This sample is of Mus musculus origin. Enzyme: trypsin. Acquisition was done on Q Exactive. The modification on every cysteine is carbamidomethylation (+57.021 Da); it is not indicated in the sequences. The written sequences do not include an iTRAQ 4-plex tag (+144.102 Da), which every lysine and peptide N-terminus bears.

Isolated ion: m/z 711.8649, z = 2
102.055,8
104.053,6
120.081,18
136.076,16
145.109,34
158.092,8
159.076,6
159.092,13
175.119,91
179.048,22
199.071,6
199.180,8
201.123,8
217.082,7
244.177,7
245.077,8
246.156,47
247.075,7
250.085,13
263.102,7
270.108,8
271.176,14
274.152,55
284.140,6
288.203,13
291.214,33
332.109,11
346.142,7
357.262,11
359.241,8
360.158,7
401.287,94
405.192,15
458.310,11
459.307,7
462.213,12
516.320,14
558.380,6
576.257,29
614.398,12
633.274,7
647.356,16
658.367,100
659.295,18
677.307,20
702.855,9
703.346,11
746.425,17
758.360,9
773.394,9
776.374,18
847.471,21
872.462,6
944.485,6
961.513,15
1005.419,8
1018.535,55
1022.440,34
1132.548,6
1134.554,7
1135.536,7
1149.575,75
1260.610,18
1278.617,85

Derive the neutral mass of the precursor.
That works out to 1421.715 Da: (m/z − 1.00728) × 2.

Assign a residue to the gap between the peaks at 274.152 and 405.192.
The match is methionine (M): gap 131.040, residue mass 131.040.

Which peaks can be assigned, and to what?
175.119 y1+; 288.203 y2+; 401.287 y3+; 647.356 y5+; 746.425 y6+; 847.471 y7+; 961.513 y8+; 1018.535 y9+; 1149.575 y10+; 274.152 b1+; 405.192 b2+; 462.213 b3+; 576.257 b4+; 677.307 b5+; 776.374 b6+; 1022.440 b8+; 158.092 y1-NH3+; 271.176 y2-NH3+; 944.485 y8-NH3+; 1132.548 y10-NH3+; 659.295 b5-H2O+; 758.360 b6-H2O+; 1005.419 b8-NH3+; 246.156 a1+; 702.855 precursor-H2O++; 703.346 precursor-NH3++; 201.123 internal TV; 247.075 internal MD; 346.142 internal VMD; 360.158 internal MDI; 102.055 E immonium; 104.053 M immonium; 145.109 tag ion

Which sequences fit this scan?
EMGNTVMDIIR (99%)

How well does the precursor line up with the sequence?
Theoretical m/z 711.8637; mass error +1.7 ppm.